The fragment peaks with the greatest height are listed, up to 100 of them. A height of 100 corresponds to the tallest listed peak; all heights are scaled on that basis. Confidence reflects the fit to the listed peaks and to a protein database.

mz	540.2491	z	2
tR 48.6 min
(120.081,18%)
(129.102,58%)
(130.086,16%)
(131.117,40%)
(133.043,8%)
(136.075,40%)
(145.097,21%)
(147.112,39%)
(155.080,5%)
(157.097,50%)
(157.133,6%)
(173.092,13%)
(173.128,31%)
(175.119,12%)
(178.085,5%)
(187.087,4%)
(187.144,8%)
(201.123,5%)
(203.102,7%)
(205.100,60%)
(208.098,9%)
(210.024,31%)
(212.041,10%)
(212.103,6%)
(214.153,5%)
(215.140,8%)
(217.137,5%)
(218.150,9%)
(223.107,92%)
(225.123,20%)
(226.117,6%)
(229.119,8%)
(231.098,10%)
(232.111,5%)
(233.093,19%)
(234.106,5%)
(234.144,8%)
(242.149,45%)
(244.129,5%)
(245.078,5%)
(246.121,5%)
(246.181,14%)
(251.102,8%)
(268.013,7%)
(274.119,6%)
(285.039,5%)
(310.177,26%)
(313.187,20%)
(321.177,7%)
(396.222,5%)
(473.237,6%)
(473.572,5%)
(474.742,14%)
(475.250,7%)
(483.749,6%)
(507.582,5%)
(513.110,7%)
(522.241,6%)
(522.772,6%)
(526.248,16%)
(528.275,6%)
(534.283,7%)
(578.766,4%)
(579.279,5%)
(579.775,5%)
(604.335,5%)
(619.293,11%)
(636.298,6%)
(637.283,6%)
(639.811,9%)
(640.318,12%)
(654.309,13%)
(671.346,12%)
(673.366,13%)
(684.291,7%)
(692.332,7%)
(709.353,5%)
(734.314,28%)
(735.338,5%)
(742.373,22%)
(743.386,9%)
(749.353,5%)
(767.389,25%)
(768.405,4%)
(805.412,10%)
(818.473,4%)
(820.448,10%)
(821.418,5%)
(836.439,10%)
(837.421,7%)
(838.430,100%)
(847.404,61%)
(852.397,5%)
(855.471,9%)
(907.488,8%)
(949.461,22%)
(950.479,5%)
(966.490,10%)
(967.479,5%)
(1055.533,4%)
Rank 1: TMLDEEDVK - 99%
Chemical formula: C44H74N10O19S
Bond coverage: 5 of 8
Stretches of unproven order: T1-M2, E5-D7
Identified fragments: 129.102 y1-H2O | 130.086 y1-NH3 | 147.112 y1 | 205.100 a2 | 233.093 b2 | 246.181 y2 | 619.293 y5 | 734.314 y6 | 847.404 y7
Probably co-isolated: LQALQTDYK (2+), giving 242.149 b2 | 310.177 y2 | 313.187 b3 | 526.248 y4 | 654.309 y5 | 767.389 y6 | 838.430 y7 | 966.490 y8

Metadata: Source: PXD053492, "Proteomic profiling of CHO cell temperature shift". Organism of origin: Cricetulus griseus. Recorded for this sample: strain: CHO-K1 (monoclonal antibody producing); material: cells; medium: SFM-II; treatment: temperature shift to 31 °C. Proteolytic enzyme: trypsin. Data were collected with HCD fragmentation on Orbitrap Eclipse.